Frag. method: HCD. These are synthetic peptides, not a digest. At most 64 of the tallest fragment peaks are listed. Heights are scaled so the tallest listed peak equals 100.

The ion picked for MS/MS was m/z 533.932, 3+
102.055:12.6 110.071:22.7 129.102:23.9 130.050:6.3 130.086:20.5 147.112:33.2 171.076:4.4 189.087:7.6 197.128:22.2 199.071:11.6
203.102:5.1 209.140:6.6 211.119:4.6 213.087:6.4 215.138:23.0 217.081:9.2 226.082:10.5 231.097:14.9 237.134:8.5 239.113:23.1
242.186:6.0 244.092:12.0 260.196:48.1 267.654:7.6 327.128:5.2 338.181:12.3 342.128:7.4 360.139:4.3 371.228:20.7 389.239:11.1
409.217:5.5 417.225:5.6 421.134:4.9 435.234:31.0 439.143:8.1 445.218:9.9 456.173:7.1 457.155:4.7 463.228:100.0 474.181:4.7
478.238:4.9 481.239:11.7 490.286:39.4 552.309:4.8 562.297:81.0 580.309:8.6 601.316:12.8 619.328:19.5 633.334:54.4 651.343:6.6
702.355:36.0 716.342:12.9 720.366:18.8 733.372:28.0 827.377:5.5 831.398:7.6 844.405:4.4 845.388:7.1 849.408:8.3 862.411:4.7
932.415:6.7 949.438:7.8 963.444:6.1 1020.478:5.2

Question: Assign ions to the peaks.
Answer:
463.228,b4-H2O
562.297,b5-H2O
633.334,b6-H2O
260.196,y2
490.286,y4
147.112,y1
733.372,y6
129.102,y1-H2O
239.113,TH internal
215.138,a2
110.071,immonium H
371.228,y3-H2O
130.086,y1-NH3
619.328,y5
720.366,b7-H2O
231.097,ET internal
716.342,y6-NH3
601.316,y5-H2O
102.055,a1
338.181,THV internal
244.092,EN internal
481.239,b4
199.071,SE-H2O internal
389.239,y3
226.082,EN-H2O internal
217.081,SE internal
580.309,b5
237.134,y4-NH3^2
849.408,b8-H2O
949.438,y8
189.087,SE-CO internal
342.128,ETE-H2O internal
845.388,y7-NH3
932.415,y8-NH3
651.343,b6
213.087,ET-H2O internal
963.444,b9-H2O
242.186,y2-H2O
409.217,THVA internal
1020.478,y9
203.102,ET-CO internal
552.309,a5
862.411,y7
474.181,ENET internal
211.119,TH-CO internal
844.405,y7-H2O
360.139,ETE internal

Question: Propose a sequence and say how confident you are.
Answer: ELTHVASENETELK, almost certain, 98%

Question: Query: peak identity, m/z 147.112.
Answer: What appears at m/z 147.112 is y1, namely the last residue (K), charge 1+.

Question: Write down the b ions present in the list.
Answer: b4, b5 and b6.

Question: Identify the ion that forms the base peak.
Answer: That peak, m/z 463.228, is b4-H2O: the first 4 residues (ELTH), charge 1+ after loss of water.

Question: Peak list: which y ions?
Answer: y1, y2, y3, y4, y5, y6, y7, y8 and y9.